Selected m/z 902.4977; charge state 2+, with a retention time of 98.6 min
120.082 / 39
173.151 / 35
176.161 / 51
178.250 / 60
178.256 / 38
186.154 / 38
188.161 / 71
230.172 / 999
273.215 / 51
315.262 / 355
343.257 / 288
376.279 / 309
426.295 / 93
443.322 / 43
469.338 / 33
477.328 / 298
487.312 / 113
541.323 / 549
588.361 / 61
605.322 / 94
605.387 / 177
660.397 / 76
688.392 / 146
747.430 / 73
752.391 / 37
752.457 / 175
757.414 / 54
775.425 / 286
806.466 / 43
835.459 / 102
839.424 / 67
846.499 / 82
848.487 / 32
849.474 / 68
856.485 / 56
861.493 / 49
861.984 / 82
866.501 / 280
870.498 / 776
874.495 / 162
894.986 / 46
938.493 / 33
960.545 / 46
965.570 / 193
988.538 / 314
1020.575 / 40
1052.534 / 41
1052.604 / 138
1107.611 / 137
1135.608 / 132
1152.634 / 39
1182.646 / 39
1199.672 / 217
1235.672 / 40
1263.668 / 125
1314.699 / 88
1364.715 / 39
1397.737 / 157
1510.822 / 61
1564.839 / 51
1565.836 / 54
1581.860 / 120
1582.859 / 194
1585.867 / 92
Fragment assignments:
y1: 376.279
y2: 477.328
y3: 605.387
y4: 752.457
y5: 866.501
y6: 965.570
y7: 1052.604
y8: 1199.672
y9: 1314.699
b1: 343.257
b3: 605.322
b4: 752.391
b5: 839.424
b6: 938.493
b7: 1052.534
y3-17: 588.361
y5-18: 848.487
y5-17: 849.474
y8-17: 1182.646
y10-64: 1397.737
b2-64: 426.295
b3-64: 541.323
b4-64: 688.392
b5-64: 775.425
b6-64: 874.495
b7-64: 988.538
b8-64: 1135.608
b9-64: 1263.668
b10-64: 1364.715
a1: 315.262
precursor-64(2+): 870.498
immonium F: 120.082
cleaved tag: 230.172
Proposed peptide: (+229.16)-LM(+15.99)DFSVNFQTK(+229.16)
P(correct): 0.99
Formula: C76[13C]8H132N16[15N]2O23S | Share of listed intensity explained: 77% | Protein match: Peptidoglycan-binding LysM (Dhaf_2273, B8FSU3) | Measured neutral mass: 1802.981 Da | Order taken from the database: none

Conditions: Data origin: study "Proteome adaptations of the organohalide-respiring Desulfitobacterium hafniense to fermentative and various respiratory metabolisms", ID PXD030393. Biological source: Desulfitobacterium hafniense DCB-2. Sample conditions: strain: DCB-2; material: cells; extract: OFF-Gel peptide fraction; fraction: 06. Peptides were generated by digestion with trypsin. Acquisition details: instrument Orbitrap Fusion Lumos, fragmentation HCD.